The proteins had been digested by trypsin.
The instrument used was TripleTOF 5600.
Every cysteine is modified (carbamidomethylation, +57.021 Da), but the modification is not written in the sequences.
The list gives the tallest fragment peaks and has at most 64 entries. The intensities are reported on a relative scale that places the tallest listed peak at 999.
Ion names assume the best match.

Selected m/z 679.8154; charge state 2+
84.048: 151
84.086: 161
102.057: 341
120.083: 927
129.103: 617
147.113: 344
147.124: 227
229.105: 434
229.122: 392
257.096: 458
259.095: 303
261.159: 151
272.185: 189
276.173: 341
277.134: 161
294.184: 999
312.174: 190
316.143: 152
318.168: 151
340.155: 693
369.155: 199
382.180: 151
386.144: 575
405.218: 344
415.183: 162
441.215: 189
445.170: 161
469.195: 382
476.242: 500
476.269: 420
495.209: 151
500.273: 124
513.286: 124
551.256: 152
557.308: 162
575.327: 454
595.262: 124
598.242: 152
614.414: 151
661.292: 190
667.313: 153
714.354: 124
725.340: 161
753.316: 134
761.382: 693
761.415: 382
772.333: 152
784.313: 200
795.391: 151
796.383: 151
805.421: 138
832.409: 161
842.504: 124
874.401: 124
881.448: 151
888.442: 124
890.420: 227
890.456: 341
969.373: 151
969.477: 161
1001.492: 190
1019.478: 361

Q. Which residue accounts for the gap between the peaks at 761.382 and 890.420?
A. With a residue mass of 129.043, glutamate (E) matches the gap of 129.038.

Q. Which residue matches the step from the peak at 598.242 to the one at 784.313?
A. Gap: 186.071 | Match: tryptophan (W) | Residue mass: 186.079

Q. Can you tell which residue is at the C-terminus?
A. Lysine, i.e. K.

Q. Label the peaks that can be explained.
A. 147.11 (y1), 261.16 (y2), 476.24 (y5), 761.38 (y7), 890.42 (y8), 1019.48 (y9), 340.16 (b3), 469.20 (b4), 598.24 (b5), 784.31 (b6), 129.10 (y1-H2O), 557.31 (y6-H2O), 551.26 (y10-NH3 2+), 445.17 (int(EEW))

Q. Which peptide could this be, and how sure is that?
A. [Gln->pyro-Glu]-QEVEEWVASGNK
Chance of being right: 99%

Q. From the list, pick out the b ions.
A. b3, b4, b5 and b6.

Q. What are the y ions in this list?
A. y1, y2, y5, y7, y8 and y9.